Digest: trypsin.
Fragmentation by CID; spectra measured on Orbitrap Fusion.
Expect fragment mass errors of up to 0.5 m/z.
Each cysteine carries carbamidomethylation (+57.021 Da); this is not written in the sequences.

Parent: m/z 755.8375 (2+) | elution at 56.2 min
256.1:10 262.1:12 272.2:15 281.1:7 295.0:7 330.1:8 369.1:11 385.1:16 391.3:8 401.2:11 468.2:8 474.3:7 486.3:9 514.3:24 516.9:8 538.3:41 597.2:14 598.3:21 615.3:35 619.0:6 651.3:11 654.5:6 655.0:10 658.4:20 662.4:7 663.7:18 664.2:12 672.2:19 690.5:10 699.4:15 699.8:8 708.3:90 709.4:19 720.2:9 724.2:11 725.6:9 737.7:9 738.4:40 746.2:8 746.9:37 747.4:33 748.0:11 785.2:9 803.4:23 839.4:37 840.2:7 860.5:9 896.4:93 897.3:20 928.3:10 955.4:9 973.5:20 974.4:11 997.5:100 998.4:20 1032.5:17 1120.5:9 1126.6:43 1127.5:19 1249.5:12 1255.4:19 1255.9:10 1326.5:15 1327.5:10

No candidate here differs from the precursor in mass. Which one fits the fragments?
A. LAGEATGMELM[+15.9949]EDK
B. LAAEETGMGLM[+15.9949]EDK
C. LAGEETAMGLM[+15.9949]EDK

B, sequence LAAEETGMGLM[+15.9949]EDK.

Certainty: very strong
Annotation: 256.1 b3, 262.1 y2, 385.1 b4, 391.3 y3, 486.3 a5, 514.3 b5, 538.3 y4, 615.3 b6, 651.3 y5, 654.5 b7-H2O, 672.2 b7, 699.4 y13++, 708.3 y6, 709.4 y6 isotope, 746.9 prec-H2O++, 803.4 b8, 839.4 y7, 860.5 b9, 896.4 y8, 897.3 y8 isotope, 955.4 b10-H2O, 973.5 b10, 974.4 b10 isotope, 997.5 y9, 998.4 y9 isotope, 1120.5 b11, 1126.6 y10, 1127.5 y10 isotope, 1249.5 b12, 1255.4 y11, 1326.5 y12, 1327.5 y12 isotope